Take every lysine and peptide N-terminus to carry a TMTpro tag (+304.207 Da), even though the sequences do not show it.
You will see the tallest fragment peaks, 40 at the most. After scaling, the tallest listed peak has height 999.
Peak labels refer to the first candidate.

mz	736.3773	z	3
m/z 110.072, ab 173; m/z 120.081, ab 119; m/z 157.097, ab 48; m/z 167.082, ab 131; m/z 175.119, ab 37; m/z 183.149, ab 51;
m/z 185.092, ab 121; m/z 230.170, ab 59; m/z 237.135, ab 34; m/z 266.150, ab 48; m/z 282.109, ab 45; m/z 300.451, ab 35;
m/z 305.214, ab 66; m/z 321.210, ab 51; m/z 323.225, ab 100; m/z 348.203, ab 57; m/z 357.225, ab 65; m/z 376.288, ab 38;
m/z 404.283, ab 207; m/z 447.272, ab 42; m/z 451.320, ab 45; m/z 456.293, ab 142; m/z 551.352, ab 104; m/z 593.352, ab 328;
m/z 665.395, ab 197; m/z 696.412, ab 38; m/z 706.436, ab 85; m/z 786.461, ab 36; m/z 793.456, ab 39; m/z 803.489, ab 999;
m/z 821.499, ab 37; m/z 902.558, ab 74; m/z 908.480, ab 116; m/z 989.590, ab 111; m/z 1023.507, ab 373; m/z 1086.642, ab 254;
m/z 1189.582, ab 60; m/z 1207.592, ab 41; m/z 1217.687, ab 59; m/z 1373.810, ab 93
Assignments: {"Imm-H": 110.072, "Imm-F": 120.081, "internal PS-CO": 157.097, "internal PS-H2O": 167.082, "y1": 175.119, "internal PS": 185.092, "internal HV": 237.135, "cleaved tag": 305.214, "internal PLH": 348.203, "y3-H3PO4": 357.225, "a1": 376.288, "b1": 404.283, "internal VPLH": 447.272, "y4-H3PO4": 456.293, "b2": 551.352, "y5-H3PO4": 593.352, "b3": 665.395, "y6-H3PO4": 706.436, "b5": 793.456, "y7-H3PO4": 803.489, "y8-H3PO4": 902.558, "b6": 908.480, "y9-H3PO4": 989.590, "b7": 1023.507, "y10-H3PO4": 1086.642, "b9-H2O": 1189.582, "b9": 1207.592}
Proposed peptide: VFNAGDDPSVPLHVLS(+79.97)R
Assignment confidence: 99%
Modifications: phosphorylation on S16; Elemental formula: C89[13C]7H153N24[15N]2O31P; Organism: Homo sapiens; Precursor neutral mass: 2206.110 Da; Order not fixed by the main ion series: A4-G5, P8-S9, V10-S16

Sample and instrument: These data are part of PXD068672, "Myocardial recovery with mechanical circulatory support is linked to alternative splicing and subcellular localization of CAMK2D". Species sampled: Homo sapiens. The sample: material: left ventricular myocardium. The enzyme used for digestion was trypsin. Measurements were performed with Q Exactive HF-X as the instrument. The peak lists were processed by MaxQuant, which moves fragments of known charge to their 1+ m/z.